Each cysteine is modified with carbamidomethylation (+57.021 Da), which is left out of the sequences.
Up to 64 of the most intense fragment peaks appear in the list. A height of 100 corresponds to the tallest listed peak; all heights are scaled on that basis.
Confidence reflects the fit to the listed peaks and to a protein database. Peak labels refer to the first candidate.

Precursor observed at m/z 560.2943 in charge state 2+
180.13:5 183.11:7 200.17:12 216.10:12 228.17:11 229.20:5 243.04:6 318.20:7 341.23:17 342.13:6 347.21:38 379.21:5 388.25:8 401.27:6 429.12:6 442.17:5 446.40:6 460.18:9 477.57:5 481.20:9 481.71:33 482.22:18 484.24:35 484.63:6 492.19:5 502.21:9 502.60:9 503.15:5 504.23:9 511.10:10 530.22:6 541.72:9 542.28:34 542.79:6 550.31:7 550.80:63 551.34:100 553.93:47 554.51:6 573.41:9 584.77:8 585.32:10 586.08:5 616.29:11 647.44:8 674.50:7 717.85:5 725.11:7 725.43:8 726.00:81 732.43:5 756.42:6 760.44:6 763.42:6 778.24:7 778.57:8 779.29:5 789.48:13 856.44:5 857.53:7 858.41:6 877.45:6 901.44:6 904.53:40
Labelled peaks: y3 at 347.21 | y4 at 460.18 | y5 at 573.41 | y6 at 674.50 | y7 at 789.48 | y8 at 904.53 | b2 at 216.10 | y2-H2O at 228.17 | b4-NH3 at 429.12 | b5-NH3 at 530.22 | b7-NH3 at 756.42 | b8-H2O at 856.44 | prec-H2O++ at 551.34
Assignment: TNDDTLITVK (confidence 99%)
Mods: none
Elemental formula: C47H82N12O19
Theoretical neutral mass: 1118.5819 Da
Bonds covered: 6 of 9
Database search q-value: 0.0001
Organism: Prymnesium parvum
Neutral mass: 1118.574 Da

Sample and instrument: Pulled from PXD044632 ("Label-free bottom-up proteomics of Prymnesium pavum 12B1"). The sample analysed here came from Prymnesium parvum. Experimental condition: strain: 12B1; material: lyophilized cell pellet; extract: tryptic peptides (urea/SDS lysate). Digested with trypsin. Acquired on Orbitrap Fusion with CID. Fragments were measured at unit resolution, so match them within 0.5 m/z.